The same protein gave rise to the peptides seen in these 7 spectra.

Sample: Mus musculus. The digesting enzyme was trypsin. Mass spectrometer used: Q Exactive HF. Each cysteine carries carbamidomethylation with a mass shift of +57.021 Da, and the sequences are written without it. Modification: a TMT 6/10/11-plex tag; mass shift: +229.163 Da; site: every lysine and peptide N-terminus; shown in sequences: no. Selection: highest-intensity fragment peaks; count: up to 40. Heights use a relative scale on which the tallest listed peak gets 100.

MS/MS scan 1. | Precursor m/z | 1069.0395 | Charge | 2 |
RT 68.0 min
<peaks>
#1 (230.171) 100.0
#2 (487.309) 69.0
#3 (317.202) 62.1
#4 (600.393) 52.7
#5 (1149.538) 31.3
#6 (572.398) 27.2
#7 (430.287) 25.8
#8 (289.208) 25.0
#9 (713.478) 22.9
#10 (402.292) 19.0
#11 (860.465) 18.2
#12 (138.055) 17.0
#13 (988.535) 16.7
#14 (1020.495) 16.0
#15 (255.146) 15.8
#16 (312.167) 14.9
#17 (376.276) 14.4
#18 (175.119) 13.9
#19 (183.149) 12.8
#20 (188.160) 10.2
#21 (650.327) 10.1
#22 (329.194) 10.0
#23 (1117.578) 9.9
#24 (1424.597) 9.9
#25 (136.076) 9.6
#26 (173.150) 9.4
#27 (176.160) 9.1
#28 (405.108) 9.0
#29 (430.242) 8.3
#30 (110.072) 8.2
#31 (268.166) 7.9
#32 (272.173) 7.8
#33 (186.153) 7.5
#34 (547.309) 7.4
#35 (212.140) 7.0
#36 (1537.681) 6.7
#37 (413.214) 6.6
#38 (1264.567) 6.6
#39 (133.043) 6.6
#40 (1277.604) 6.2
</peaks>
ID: SLGLICDECPIGYTGPR - 99%
Assigned peaks:
<peaks>
#1 (230.171) 100.0 [cleaved tag]
#2 (487.309) 69.0 [b3]
#3 (317.202) 62.1 [b1]
#4 (600.393) 52.7 [b4]
#5 (1149.538) 31.3 [y10]
#6 (572.398) 27.2 [a4]
#7 (430.287) 25.8 [b2]
#8 (289.208) 25.0 [a1]
#9 (713.478) 22.9 [b5]
#10 (402.292) 19.0 [a2]
#11 (860.465) 18.2 [y8]
#12 (138.055) 17.0 [unassigned]
#13 (988.535) 16.7 [b7]
#14 (1020.495) 16.0 [y9]
#15 (255.146) 15.8 [y2-NH3]
#16 (312.167) 14.9 [y3-NH3]
#17 (376.276) 14.4 [unassigned]
#18 (175.119) 13.9 [y1]
#19 (183.149) 12.8 [unassigned]
#20 (188.160) 10.2 [unassigned]
#21 (650.327) 10.1 [y6]
#22 (329.194) 10.0 [y3]
#23 (1117.578) 9.9 [b8]
#24 (1424.597) 9.9 [y12]
#25 (136.076) 9.6 [Y immonium]
#26 (173.150) 9.4 [unassigned]
#27 (176.160) 9.1 [unassigned]
#28 (405.108) 9.0 [internal CDE]
#29 (430.242) 8.3 [y4]
#30 (110.072) 8.2 [unassigned]
#31 (268.166) 7.9 [internal PIG]
#32 (272.173) 7.8 [y2]
#33 (186.153) 7.5 [unassigned]
#34 (547.309) 7.4 [unassigned]
#35 (212.140) 7.0 [unassigned]
#36 (1537.681) 6.7 [y13]
#37 (413.214) 6.6 [y4-NH3]
#38 (1264.567) 6.6 [y11]
#39 (133.043) 6.6 [C(cam) immonium]
#40 (1277.604) 6.2 [b9]
</peaks>

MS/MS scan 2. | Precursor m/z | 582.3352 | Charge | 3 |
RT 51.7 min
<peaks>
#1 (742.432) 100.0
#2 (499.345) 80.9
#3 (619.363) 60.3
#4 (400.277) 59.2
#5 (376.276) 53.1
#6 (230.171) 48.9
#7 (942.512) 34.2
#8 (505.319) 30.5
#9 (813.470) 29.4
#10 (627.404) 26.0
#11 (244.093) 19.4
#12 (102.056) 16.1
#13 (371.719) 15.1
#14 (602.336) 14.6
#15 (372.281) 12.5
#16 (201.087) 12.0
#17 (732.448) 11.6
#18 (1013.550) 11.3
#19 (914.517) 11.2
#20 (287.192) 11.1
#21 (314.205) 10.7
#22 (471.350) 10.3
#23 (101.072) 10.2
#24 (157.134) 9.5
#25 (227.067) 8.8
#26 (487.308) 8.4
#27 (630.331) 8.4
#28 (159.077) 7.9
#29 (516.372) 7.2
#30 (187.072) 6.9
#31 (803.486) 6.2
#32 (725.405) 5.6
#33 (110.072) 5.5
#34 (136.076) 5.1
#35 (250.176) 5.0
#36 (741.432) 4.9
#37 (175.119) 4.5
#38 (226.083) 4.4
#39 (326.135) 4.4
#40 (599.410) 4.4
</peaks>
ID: GLVQDAEAINEK - 99%
Assigned peaks:
<peaks>
#1 (742.432) 100.0 [b5]
#2 (499.345) 80.9 [b3]
#3 (619.363) 60.3 [y3]
#4 (400.277) 59.2 [b2]
#5 (376.276) 53.1 [y1]
#6 (230.171) 48.9 [cleaved tag]
#7 (942.512) 34.2 [b7]
#8 (505.319) 30.5 [y2]
#9 (813.470) 29.4 [b6]
#10 (627.404) 26.0 [b4]
#11 (244.093) 19.4 [internal QD]
#12 (102.056) 16.1 [E immonium]
#13 (371.719) 15.1 [unassigned]
#14 (602.336) 14.6 [y3-NH3]
#15 (372.281) 12.5 [a2]
#16 (201.087) 12.0 [internal AE]
#17 (732.448) 11.6 [y4]
#18 (1013.550) 11.3 [b8]
#19 (914.517) 11.2 [y6-H2O]
#20 (287.192) 11.1 [b1]
#21 (314.205) 10.7 [unassigned]
#22 (471.350) 10.3 [a3]
#23 (101.072) 10.2 [Q immonium]
#24 (157.134) 9.5 [unassigned]
#25 (227.067) 8.8 [unassigned]
#26 (487.308) 8.4 [y2-H2O]
#27 (630.331) 8.4 [unassigned]
#28 (159.077) 7.9 [internal DA-CO]
#29 (516.372) 7.2 [unassigned]
#30 (187.072) 6.9 [internal DA]
#31 (803.486) 6.2 [y5]
#32 (725.405) 5.6 [b5-NH3]
#33 (110.072) 5.5 [unassigned]
#34 (136.076) 5.1 [unassigned]
#35 (250.176) 5.0 [unassigned]
#36 (741.432) 4.9 [unassigned]
#37 (175.119) 4.5 [unassigned]
#38 (226.083) 4.4 [unassigned]
#39 (326.135) 4.4 [unassigned]
#40 (599.410) 4.4 [a4]
</peaks>

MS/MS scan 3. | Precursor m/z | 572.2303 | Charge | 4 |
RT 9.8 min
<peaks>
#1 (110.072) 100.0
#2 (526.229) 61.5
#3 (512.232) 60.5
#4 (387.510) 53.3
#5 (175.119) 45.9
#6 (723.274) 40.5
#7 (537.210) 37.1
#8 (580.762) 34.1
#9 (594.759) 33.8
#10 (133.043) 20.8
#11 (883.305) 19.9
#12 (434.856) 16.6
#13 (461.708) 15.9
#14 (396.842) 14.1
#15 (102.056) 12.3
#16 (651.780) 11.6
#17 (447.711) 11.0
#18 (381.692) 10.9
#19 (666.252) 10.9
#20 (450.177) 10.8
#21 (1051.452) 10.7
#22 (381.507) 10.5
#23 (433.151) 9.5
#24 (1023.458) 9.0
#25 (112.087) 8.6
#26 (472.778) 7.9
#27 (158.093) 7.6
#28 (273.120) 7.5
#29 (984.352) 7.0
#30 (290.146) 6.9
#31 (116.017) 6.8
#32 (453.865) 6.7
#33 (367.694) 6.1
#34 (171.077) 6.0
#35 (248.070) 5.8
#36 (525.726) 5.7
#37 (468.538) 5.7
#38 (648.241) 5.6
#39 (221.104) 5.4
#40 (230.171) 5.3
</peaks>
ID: SRCECEHNTCGESCDR - 99%
Assigned peaks:
<peaks>
#1 (110.072) 100.0 [H immonium]
#2 (526.229) 61.5 [b6++]
#3 (512.232) 60.5 [unassigned]
#4 (387.510) 53.3 [unassigned]
#5 (175.119) 45.9 [y1]
#6 (723.274) 40.5 [y6]
#7 (537.210) 37.1 [y4]
#8 (580.762) 34.1 [unassigned]
#9 (594.759) 33.8 [b7++]
#10 (133.043) 20.8 [C(cam) immonium]
#11 (883.305) 19.9 [y7]
#12 (434.856) 16.6 [b8+++]
#13 (461.708) 15.9 [b5++]
#14 (396.842) 14.1 [b7+++]
#15 (102.056) 12.3 [E immonium]
#16 (651.780) 11.6 [b8++]
#17 (447.711) 11.0 [unassigned]
#18 (381.692) 10.9 [b4++]
#19 (666.252) 10.9 [y5]
#20 (450.177) 10.8 [y3]
#21 (1051.452) 10.7 [b6]
#22 (381.507) 10.5 [unassigned]
#23 (433.151) 9.5 [y3-NH3]
#24 (1023.458) 9.0 [a6]
#25 (112.087) 8.6 [R-NH3 immonium]
#26 (472.778) 7.9 [unassigned]
#27 (158.093) 7.6 [y1-NH3]
#28 (273.120) 7.5 [y2-NH3]
#29 (984.352) 7.0 [y8]
#30 (290.146) 6.9 [y2]
#31 (116.017) 6.8 [unassigned]
#32 (453.865) 6.7 [unassigned]
#33 (367.694) 6.1 [unassigned]
#34 (171.077) 6.0 [unassigned]
#35 (248.070) 5.8 [internal SC]
#36 (525.726) 5.7 [unassigned]
#37 (468.538) 5.7 [b9+++]
#38 (648.241) 5.6 [y5-H2O]
#39 (221.104) 5.4 [unassigned]
#40 (230.171) 5.3 [cleaved tag]
</peaks>

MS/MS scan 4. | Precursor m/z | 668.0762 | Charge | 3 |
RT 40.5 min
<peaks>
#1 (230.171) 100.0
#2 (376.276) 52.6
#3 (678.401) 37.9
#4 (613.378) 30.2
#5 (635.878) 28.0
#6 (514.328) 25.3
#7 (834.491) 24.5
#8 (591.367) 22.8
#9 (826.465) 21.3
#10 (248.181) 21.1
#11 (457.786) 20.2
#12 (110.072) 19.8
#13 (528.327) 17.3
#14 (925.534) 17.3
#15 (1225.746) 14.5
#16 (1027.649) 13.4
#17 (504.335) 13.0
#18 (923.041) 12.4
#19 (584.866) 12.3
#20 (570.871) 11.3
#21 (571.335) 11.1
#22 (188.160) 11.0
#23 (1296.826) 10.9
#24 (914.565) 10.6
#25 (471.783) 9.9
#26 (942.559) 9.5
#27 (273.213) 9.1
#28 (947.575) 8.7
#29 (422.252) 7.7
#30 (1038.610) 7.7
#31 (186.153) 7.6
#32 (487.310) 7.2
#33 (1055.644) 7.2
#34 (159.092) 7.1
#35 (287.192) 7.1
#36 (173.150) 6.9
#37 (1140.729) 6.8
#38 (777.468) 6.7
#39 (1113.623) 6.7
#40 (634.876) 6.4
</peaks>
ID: TTRPTGVLLGVSSQK - 99%
Assigned peaks:
<peaks>
#1 (230.171) 100.0 [cleaved tag]
#2 (376.276) 52.6 [y1]
#3 (678.401) 37.9 [y4]
#4 (613.378) 30.2 [b10++]
#5 (635.878) 28.0 [unassigned]
#6 (514.328) 25.3 [unassigned]
#7 (834.491) 24.5 [y6]
#8 (591.367) 22.8 [y3]
#9 (826.465) 21.3 [b6-NH3]
#10 (248.181) 21.1 [unassigned]
#11 (457.786) 20.2 [unassigned]
#12 (110.072) 19.8 [unassigned]
#13 (528.327) 17.3 [b8++]
#14 (925.534) 17.3 [b7-NH3]
#15 (1225.746) 14.5 [b10]
#16 (1027.649) 13.4 [a8]
#17 (504.335) 13.0 [y2]
#18 (923.041) 12.4 [unassigned]
#19 (584.866) 12.3 [b9++]
#20 (570.871) 11.3 [unassigned]
#21 (571.335) 11.1 [b3-NH3]
#22 (188.160) 11.0 [unassigned]
#23 (1296.826) 10.9 [unassigned]
#24 (914.565) 10.6 [a7]
#25 (471.783) 9.9 [b7++]
#26 (942.559) 9.5 [b7]
#27 (273.213) 9.1 [unassigned]
#28 (947.575) 8.7 [y7]
#29 (422.252) 7.7 [b6++]
#30 (1038.610) 7.7 [b8-NH3]
#31 (186.153) 7.6 [unassigned]
#32 (487.310) 7.2 [y2-NH3]
#33 (1055.644) 7.2 [b8]
#34 (159.092) 7.1 [unassigned]
#35 (287.192) 7.1 [unassigned]
#36 (173.150) 6.9 [unassigned]
#37 (1140.729) 6.8 [unassigned]
#38 (777.468) 6.7 [y5]
#39 (1113.623) 6.7 [unassigned]
#40 (634.876) 6.4 [unassigned]
</peaks>

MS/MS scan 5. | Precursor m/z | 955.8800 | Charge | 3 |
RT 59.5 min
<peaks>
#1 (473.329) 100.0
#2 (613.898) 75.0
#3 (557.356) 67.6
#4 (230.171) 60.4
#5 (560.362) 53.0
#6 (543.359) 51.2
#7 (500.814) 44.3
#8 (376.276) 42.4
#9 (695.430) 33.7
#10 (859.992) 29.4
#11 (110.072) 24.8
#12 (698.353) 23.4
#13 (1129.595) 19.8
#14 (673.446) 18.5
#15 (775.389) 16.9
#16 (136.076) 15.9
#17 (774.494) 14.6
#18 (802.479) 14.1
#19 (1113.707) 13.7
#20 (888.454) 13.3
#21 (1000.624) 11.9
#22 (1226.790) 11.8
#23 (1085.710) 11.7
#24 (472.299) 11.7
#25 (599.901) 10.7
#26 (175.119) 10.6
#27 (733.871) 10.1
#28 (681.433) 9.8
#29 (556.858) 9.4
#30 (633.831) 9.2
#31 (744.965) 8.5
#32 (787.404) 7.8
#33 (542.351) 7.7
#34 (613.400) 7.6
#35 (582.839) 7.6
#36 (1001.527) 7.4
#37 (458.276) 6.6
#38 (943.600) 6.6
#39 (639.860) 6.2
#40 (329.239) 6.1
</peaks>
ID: VKQEGILYVDDASSQTISPK - 99%
Assigned peaks:
<peaks>
#1 (473.329) 100.0 [y2]
#2 (613.898) 75.0 [b7++]
#3 (557.356) 67.6 [b6++]
#4 (230.171) 60.4 [cleaved tag]
#5 (560.362) 53.0 [y3]
#6 (543.359) 51.2 [unassigned]
#7 (500.814) 44.3 [b5++]
#8 (376.276) 42.4 [y1]
#9 (695.430) 33.7 [b8++]
#10 (859.992) 29.4 [b11++]
#11 (110.072) 24.8 [unassigned]
#12 (698.353) 23.4 [unassigned]
#13 (1129.595) 19.8 [unassigned]
#14 (673.446) 18.5 [y4]
#15 (775.389) 16.9 [unassigned]
#16 (136.076) 15.9 [Y immonium]
#17 (774.494) 14.6 [y5]
#18 (802.479) 14.1 [b10++]
#19 (1113.707) 13.7 [b6]
#20 (888.454) 13.3 [unassigned]
#21 (1000.624) 11.9 [b5]
#22 (1226.790) 11.8 [b7]
#23 (1085.710) 11.7 [a6]
#24 (472.299) 11.7 [b4++]
#25 (599.901) 10.7 [unassigned]
#26 (175.119) 10.6 [unassigned]
#27 (733.871) 10.1 [unassigned]
#28 (681.433) 9.8 [unassigned]
#29 (556.858) 9.4 [unassigned]
#30 (633.831) 9.2 [unassigned]
#31 (744.965) 8.5 [b9++]
#32 (787.404) 7.8 [unassigned]
#33 (542.351) 7.7 [y3-H2O]
#34 (613.400) 7.6 [unassigned]
#35 (582.839) 7.6 [unassigned]
#36 (1001.527) 7.4 [unassigned]
#37 (458.276) 6.6 [unassigned]
#38 (943.600) 6.6 [b4]
#39 (639.860) 6.2 [unassigned]
#40 (329.239) 6.1 [b1]
</peaks>

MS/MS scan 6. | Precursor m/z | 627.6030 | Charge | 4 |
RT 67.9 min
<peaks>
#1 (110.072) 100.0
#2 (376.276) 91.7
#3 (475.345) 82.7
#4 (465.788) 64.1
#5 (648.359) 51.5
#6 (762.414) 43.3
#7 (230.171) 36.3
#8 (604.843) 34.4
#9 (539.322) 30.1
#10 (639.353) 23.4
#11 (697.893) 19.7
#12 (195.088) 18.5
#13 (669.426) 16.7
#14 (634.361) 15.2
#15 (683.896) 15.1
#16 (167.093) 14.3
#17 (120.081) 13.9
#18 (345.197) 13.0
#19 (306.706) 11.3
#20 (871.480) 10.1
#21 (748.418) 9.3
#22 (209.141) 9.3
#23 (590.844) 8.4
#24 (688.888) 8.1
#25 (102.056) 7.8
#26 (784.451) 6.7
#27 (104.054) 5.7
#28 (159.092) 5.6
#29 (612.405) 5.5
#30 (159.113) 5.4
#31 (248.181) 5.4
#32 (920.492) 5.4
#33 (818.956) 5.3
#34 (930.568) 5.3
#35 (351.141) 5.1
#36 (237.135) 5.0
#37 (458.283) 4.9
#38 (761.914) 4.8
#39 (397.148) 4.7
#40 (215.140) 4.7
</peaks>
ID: DLKDFMSVELSDGHVK - 99%
Assigned peaks:
<peaks>
#1 (110.072) 100.0 [H immonium]
#2 (376.276) 91.7 [y1]
#3 (475.345) 82.7 [y2]
#4 (465.788) 64.1 [b4++]
#5 (648.359) 51.5 [b7++]
#6 (762.414) 43.3 [b9++]
#7 (230.171) 36.3 [cleaved tag]
#8 (604.843) 34.4 [b6++]
#9 (539.322) 30.1 [b5++]
#10 (639.353) 23.4 [b7-H2O++]
#11 (697.893) 19.7 [b8++]
#12 (195.088) 18.5 [internal GH]
#13 (669.426) 16.7 [y4]
#14 (634.361) 15.2 [unassigned]
#15 (683.896) 15.1 [unassigned]
#16 (167.093) 14.3 [internal GH-CO]
#17 (120.081) 13.9 [F immonium]
#18 (345.197) 13.0 [b1]
#19 (306.706) 11.3 [y3++]
#20 (871.480) 10.1 [y6]
#21 (748.418) 9.3 [unassigned]
#22 (209.141) 9.3 [internal HV-CO]
#23 (590.844) 8.4 [unassigned]
#24 (688.888) 8.1 [b8-H2O++]
#25 (102.056) 7.8 [E immonium]
#26 (784.451) 6.7 [y5]
#27 (104.054) 5.7 [M immonium]
#28 (159.092) 5.6 [unassigned]
#29 (612.405) 5.5 [y3]
#30 (159.113) 5.4 [unassigned]
#31 (248.181) 5.4 [unassigned]
#32 (920.492) 5.4 [unassigned]
#33 (818.956) 5.3 [b10++]
#34 (930.568) 5.3 [b4]
#35 (351.141) 5.1 [unassigned]
#36 (237.135) 5.0 [internal HV]
#37 (458.283) 4.9 [b2]
#38 (761.914) 4.8 [unassigned]
#39 (397.148) 4.7 [internal SDGH]
#40 (215.140) 4.7 [unassigned]
</peaks>

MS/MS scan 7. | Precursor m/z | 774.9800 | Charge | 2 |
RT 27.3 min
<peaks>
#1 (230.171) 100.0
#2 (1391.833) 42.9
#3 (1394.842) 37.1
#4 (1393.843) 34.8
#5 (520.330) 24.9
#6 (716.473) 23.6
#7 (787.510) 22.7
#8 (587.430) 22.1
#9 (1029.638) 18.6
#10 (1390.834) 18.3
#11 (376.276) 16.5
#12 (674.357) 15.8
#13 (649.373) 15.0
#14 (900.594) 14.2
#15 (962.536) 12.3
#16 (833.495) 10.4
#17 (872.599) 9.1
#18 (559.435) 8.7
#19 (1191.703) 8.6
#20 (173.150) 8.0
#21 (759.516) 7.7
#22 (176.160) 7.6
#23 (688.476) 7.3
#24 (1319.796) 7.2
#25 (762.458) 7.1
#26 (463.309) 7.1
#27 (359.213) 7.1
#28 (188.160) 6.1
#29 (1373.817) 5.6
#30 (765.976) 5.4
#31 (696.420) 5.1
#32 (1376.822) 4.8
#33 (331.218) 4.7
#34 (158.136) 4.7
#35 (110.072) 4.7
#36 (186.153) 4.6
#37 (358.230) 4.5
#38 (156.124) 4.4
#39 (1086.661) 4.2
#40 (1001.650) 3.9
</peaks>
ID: KEAIEGSK - 90%
Assigned peaks:
<peaks>
#1 (230.171) 100.0 [cleaved tag]
#2 (1391.833) 42.9 [unassigned]
#3 (1394.842) 37.1 [unassigned]
#4 (1393.843) 34.8 [unassigned]
#5 (520.330) 24.9 [y3]
#6 (716.473) 23.6 [b2]
#7 (787.510) 22.7 [b3]
#8 (587.430) 22.1 [b1]
#9 (1029.638) 18.6 [b5]
#10 (1390.834) 18.3 [unassigned]
#11 (376.276) 16.5 [y1]
#12 (674.357) 15.8 [unassigned]
#13 (649.373) 15.0 [y4]
#14 (900.594) 14.2 [b4]
#15 (962.536) 12.3 [y7]
#16 (833.495) 10.4 [y6]
#17 (872.599) 9.1 [a4]
#18 (559.435) 8.7 [a1]
#19 (1191.703) 8.6 [unassigned]
#20 (173.150) 8.0 [unassigned]
#21 (759.516) 7.7 [a3]
#22 (176.160) 7.6 [unassigned]
#23 (688.476) 7.3 [a2]
#24 (1319.796) 7.2 [unassigned]
#25 (762.458) 7.1 [y5]
#26 (463.309) 7.1 [y2]
#27 (359.213) 7.1 [unassigned]
#28 (188.160) 6.1 [unassigned]
#29 (1373.817) 5.6 [unassigned]
#30 (765.976) 5.4 [precursor-H2O++]
#31 (696.420) 5.1 [unassigned]
#32 (1376.822) 4.8 [unassigned]
#33 (331.218) 4.7 [unassigned]
#34 (158.136) 4.7 [unassigned]
#35 (110.072) 4.7 [unassigned]
#36 (186.153) 4.6 [unassigned]
#37 (358.230) 4.5 [unassigned]
#38 (156.124) 4.4 [unassigned]
#39 (1086.661) 4.2 [b6]
#40 (1001.650) 3.9 [unassigned]
</peaks>

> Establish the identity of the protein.
Laminin subunit alpha-2 (Lama2, Q60675).